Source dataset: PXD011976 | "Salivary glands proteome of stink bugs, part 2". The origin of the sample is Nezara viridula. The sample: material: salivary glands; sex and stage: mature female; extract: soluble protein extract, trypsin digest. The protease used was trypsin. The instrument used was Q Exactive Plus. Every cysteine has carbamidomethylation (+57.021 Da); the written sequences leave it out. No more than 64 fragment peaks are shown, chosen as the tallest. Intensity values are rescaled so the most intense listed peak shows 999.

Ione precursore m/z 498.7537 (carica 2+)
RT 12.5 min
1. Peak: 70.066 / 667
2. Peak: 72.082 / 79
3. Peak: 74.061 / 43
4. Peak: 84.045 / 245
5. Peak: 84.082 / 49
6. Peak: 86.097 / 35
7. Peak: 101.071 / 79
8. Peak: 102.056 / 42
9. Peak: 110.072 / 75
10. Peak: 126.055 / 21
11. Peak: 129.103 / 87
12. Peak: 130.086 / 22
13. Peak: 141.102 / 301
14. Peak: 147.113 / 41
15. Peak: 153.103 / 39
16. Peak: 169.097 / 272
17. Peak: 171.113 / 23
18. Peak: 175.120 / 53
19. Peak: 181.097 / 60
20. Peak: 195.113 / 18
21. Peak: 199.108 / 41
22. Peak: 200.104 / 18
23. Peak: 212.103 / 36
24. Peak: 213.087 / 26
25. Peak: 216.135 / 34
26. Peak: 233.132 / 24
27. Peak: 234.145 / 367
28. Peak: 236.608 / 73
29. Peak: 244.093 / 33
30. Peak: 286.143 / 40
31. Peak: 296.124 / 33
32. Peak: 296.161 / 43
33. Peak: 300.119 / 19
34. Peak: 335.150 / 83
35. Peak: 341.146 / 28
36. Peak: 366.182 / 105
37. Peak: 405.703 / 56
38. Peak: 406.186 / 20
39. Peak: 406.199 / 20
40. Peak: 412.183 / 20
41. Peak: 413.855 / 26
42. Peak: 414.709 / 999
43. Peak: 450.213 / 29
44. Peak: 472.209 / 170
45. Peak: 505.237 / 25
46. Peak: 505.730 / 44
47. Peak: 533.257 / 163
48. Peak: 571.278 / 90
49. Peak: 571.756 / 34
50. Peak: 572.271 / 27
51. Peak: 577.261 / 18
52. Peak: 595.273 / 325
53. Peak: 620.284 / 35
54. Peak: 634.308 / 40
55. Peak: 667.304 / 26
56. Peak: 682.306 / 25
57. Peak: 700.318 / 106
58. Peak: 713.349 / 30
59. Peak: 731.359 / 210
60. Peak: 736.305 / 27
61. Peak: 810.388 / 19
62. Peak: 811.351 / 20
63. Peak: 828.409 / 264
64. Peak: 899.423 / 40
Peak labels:
- y8 2+, 414.709
- imm(P), 70.066
- y2, 234.145
- int(PPTPSD), 595.273
- a2, 141.102
- b2, 169.097
- y8, 828.409
- y7, 731.359
- y5, 533.257
- y7 2+, 366.182
- y1-H2O, 129.103
- int(PT-H2O), 181.097
- y8-H2O 2+, 405.703
- imm(K-NH3), 84.082
- imm(T), 74.061
- int(PPT), 296.161
- int(PT), 199.108
- y1, 147.113
- y6, 634.308
- y2-H2O, 216.135
- y7-H2O, 713.349
- int(PT-CO), 171.113
- y1-NH3, 130.086
- y8-NH3 2+, 406.199
- int(PSD), 300.119
- int(PP), 195.113
Candidate: PAPPTPSDSK (0.99)
Modified residues: none
Elemental formula: C43H69N11O16
Calculated mass: 995.4924 Da
Error: +0.5 ppm
Cleavages seen: 6 of 9
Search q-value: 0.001
Protein's organism: Nezara viridula
Observed mass: 995.493 Da
Order not fixed by the main ion series: P1-A2, P6-D8